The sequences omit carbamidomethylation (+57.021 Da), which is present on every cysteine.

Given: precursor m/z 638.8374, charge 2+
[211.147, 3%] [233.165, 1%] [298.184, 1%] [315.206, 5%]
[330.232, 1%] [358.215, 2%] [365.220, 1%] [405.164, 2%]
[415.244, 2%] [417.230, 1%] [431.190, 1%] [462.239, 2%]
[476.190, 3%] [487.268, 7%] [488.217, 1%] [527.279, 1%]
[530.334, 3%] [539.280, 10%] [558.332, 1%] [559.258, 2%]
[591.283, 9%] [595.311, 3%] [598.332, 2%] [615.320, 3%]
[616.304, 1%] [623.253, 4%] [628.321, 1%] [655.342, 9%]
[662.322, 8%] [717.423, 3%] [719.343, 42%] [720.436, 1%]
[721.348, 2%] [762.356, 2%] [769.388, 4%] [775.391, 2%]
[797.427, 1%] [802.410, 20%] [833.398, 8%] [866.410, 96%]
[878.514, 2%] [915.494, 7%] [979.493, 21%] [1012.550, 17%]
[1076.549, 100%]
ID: SLPLFGAEM(ox)APK (confident)
Molecular formula: C58H93N13O17S
Precursor mass error: +5.4 ppm
Bond coverage: 8 of 11
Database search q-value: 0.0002
Termini: one end was not made by the enzyme
Order not shown by the fragments: S1-L2, A10-K12
Explained peaks: y10 1076.55; y8 866.41; y7 719.34; y9 979.49; y8-CH4SO 802.41; y10-CH4SO 1012.55; y5 591.28; y7-CH4SO 655.34; y6 662.32; y9-CH4SO 915.49; y3 315.21; a5 530.33; int. PLFGAE 615.32; int. LP 211.15; int. PLF 358.22; y4 462.24; b5 558.33; b8-H2O 797.43

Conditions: The material is from Phytophthora nicotianae. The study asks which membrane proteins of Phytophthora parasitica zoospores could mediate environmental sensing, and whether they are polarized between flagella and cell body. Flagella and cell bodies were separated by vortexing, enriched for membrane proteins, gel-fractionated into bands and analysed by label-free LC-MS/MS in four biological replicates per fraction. Recorded for this sample: material: zoospore flagella membrane fraction; time: zoospore stage; medium: V8 liquid medium, then 2% water agar for 7 days, zoospores released in water; extract: membrane-enriched (Mem-PER), SDS-PAGE gel band in-gel tryptic digest. The enzyme used for digestion was trypsin. The peptides were measured on timsTOF Pro.